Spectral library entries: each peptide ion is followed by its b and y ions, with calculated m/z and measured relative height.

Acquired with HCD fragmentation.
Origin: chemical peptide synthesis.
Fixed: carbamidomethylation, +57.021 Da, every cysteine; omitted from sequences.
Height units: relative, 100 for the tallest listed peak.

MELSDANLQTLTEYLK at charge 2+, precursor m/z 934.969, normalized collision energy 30
147.113 / 11% (y1)
260.197 / 13% (y2)
261.090 / 100% (b2)
374.174 / 22% (b3)
423.260 / 18% (y3)
461.206 / 9% (b4)
552.303 / 15% (y4)
576.233 / 6% (b5)
647.271 / 4% (b6)
653.350 / 31% (y5)
761.313 / 7% (b7)
766.435 / 21% (y6)
867.482 / 45% (y7)
874.398 / 13% (b8)
995.541 / 53% (y8)
1108.625 / 37% (y9)
1222.668 / 37% (y10)
1293.705 / 23% (y11)
1408.732 / 25% (y12)
1495.764 / 33% (y13)
1608.848 / 14% (y14)

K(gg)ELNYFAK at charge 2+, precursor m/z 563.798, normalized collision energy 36
147.113 / 98% (y1)
218.150 / 100% (y2)
365.218 / 60% (y3)
372.188 / 16% (b2)
485.272 / 20% (b3)
528.282 / 37% (y4)
599.315 / 26% (b4)
642.325 / 38% (y5)
755.409 / 81% (y6)
762.378 / 37% (b5)
884.451 / 51% (y7)
909.446 / 10% (b6)

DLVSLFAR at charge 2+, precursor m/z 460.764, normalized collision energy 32
175.119 / 10% (y1)
229.118 / 50% (b2)
246.156 / 4% (y2)
328.187 / 4% (b3)
393.224 / 14% (y3)
415.219 / 1% (b4)
506.309 / 16% (y4)
593.341 / 100% (y5)
692.409 / 63% (y6)

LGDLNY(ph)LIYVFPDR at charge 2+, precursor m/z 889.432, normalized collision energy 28
171.113 / 1% (b2)
175.119 / 14% (y1)
286.140 / 36% (b3)
290.146 / 2% (y2)
387.199 / 57% (y3)
399.224 / 4% (b4)
513.267 / 5% (b5)
534.267 / 98% (y4)
633.336 / 35% (y5)
756.296 / 19% (b6)
796.399 / 100% (y6)
869.380 / 20% (b7)
909.483 / 44% (y7)
982.465 / 10% (b8)
1022.567 / 44% (y8)
1145.528 / 9% (b9)
1244.596 / 5% (b10)
1265.597 / 20% (y9)
1379.640 / 23% (y10)
1391.665 / 1% (b11)

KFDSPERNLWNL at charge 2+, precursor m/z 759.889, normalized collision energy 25
246.145 / 21% (y2)
276.171 / 14% (b2)
391.198 / 33% (b3)
432.224 / 15% (y3)
478.230 / 9% (b4)
544.280 / 11% (b9²⁺)
637.320 / 76% (b10²⁺)
694.341 / 100% (b11²⁺)
704.325 / 8% (b6)
815.452 / 7% (y6)
974.469 / 7% (b8)
1041.548 / 31% (y8)
1087.553 / 24% (b9)
1128.580 / 37% (y9)
1243.607 / 25% (y10)
1273.632 / 15% (b10)
1390.675 / 20% (y11)

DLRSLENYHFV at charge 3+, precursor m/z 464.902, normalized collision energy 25
118.086 / 16% (y1)
193.113 / 3% (b3²⁺)
229.118 / 24% (b2)
236.629 / 5% (b4²⁺)
265.155 / 9% (y2)
283.142 / 4% (y4²⁺)
293.171 / 11% (b5²⁺)
340.164 / 15% (y5²⁺)
357.693 / 40% (b6²⁺)
385.219 / 11% (b3)
402.214 / 24% (y3)
404.685 / 7% (y6²⁺)
472.251 / 32% (b4)
564.775 / 9% (b9²⁺)
565.277 / 53% (y4)
582.793 / 69% (y9²⁺)
585.336 / 84% (b5)
638.309 / 8% (b10²⁺)
639.336 / 11% (y10²⁺)
679.320 / 100% (y5)
714.378 / 29% (b6)
808.362 / 28% (y6)

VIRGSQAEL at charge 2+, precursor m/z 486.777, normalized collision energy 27
132.102 / 39% (y1)
213.160 / 3% (b2)
261.145 / 7% (y2)
321.190 / 10% (b6²⁺)
332.182 / 2% (y3)
356.709 / 12% (b7²⁺)
369.261 / 6% (b3)
421.230 / 11% (b8²⁺)
426.282 / 1% (b4)
513.314 / 6% (b5)
641.373 / 48% (b6)
712.410 / 100% (b7)
760.395 / 9% (y7)
841.453 / 84% (b8)
873.479 / 2% (y8)

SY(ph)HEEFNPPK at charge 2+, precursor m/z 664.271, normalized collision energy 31
147.113 / 12% (y1)
244.166 / 44% (y2)
331.069 / 28% (b2)
341.218 / 100% (y3)
455.261 / 4% (y4)
468.128 / 20% (b3)
494.166 / 5% (b7²⁺)
499.241 / 45% (y8²⁺)
542.692 / 6% (b8²⁺)
597.170 / 19% (b4)
602.330 / 4% (y5)
726.213 / 16% (b5)
731.372 / 12% (y6)
860.415 / 19% (y7)
873.281 / 18% (b6)
987.324 / 67% (b7)

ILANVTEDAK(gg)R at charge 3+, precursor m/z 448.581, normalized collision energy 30
175.119 / 17% (y1)
227.175 / 31% (b2)
244.651 / 2% (y3²⁺)
298.213 / 6% (b3)
302.164 / 4% (y4²⁺)
412.255 / 19% (b4)
417.209 / 3% (y6²⁺)
417.257 / 19% (y2)
466.743 / 4% (y7²⁺)
488.294 / 48% (y3)
511.324 / 11% (b5)
523.765 / 3% (y8²⁺)
559.283 / 4% (y9²⁺)
585.312 / 2% (b10²⁺)
603.321 / 87% (y4)
615.826 / 3% (y10²⁺)
732.363 / 84% (y5)
833.411 / 100% (y6)
932.480 / 19% (y7)
1046.522 / 6% (y8)

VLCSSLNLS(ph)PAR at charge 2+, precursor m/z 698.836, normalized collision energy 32
175.119 / 46% (y1)
213.160 / 59% (b2)
343.209 / 100% (y3)
373.190 / 41% (b3)
510.207 / 29% (y4)
592.760 / 12% (y10²⁺)
623.291 / 17% (y5)
737.334 / 35% (y6)
850.418 / 30% (y7)
937.450 / 35% (y8)
1024.482 / 57% (y9)
1184.513 / 37% (y10)

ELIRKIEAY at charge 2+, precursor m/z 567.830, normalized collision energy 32
182.081 / 100% (y1)
243.134 / 31% (b2)
253.118 / 53% (y2)
377.253 / 11% (b6²⁺)
382.161 / 5% (y3)
441.774 / 16% (b7²⁺)
446.766 / 7% (y7²⁺)
477.293 / 27% (b8²⁺)
503.308 / 14% (y8²⁺)
512.319 / 16% (b4)
623.340 / 3% (y5)
640.414 / 51% (b5)
753.498 / 42% (b6)
779.441 / 18% (y6)
882.541 / 65% (b7)
892.525 / 35% (y7)
953.578 / 24% (b8)
1005.609 / 4% (y8)

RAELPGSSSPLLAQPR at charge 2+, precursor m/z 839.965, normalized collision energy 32
175.119 / 22% (y1)
228.146 / 10% (b2)
272.172 / 41% (y2)
357.188 / 70% (b3)
400.230 / 7% (y3)
443.225 / 5% (b9²⁺)
470.272 / 34% (b4)
471.267 / 13% (y4)
491.751 / 7% (b10²⁺)
548.293 / 17% (b11²⁺)
604.835 / 17% (b12²⁺)
605.333 / 32% (y12²⁺)
624.346 / 9% (b6)
640.354 / 19% (b13²⁺)
794.488 / 18% (y7)
798.410 / 13% (b8)
881.520 / 8% (y8)
885.442 / 33% (b9)
968.552 / 10% (y9)
1095.579 / 38% (b11)
1112.606 / 10% (y11)
1208.663 / 24% (b12)
1209.659 / 100% (y12)
1279.700 / 33% (b13)
1322.743 / 48% (y13)
1407.759 / 51% (b14)
1451.785 / 12% (y14)
1504.812 / 6% (b15)
1522.822 / 37% (y15)

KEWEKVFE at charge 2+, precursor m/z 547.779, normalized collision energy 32
148.060 / 31% (y1)
258.145 / 28% (b2)
295.129 / 100% (y2)
444.224 / 22% (b3)
474.253 / 33% (b7²⁺)
522.292 / 24% (y4)
573.267 / 19% (b4)
651.335 / 44% (y5)
701.362 / 37% (b5)
800.430 / 54% (b6)
837.414 / 48% (y6)
966.457 / 30% (y7)